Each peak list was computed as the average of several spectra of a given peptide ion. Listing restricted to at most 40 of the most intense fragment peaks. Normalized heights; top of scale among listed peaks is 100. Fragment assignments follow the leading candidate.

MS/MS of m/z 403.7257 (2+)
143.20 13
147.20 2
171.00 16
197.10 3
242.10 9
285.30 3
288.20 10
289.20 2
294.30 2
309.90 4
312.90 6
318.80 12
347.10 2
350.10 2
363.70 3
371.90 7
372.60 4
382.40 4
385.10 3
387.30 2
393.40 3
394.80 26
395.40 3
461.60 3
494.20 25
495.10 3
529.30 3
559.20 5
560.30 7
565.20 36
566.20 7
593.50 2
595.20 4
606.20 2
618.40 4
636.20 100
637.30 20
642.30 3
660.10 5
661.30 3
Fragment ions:
- y4, 494.20
- y5 +A, 565.20
- y6 +A, 636.20
- y6(2+), 318.80
- b2 +GL, 171.00
- b3 +A, 242.10
- b7-H2O, 642.30
- p-H2O(2+), 394.80
- y5 iso1, 566.20
- y6 iso1, 637.30
Ranked matches:
1) GLAASLM[Oxidation]K, probability 0.99
Modified residues: oxidation on M7; Chemical formula: C34H63N9O11S; Monoisotopic mass: 805.4368 Da; Share of listed intensity explained: 68%; Backbone bonds with an ion: 3 of 7; Protein: Fumarate hydratase class II (fumC, P05042)

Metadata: Taxon: Escherichia coli. Tandem mass spectra were obtained by CID. The fragment scans are low resolution (about ±0.5 m/z).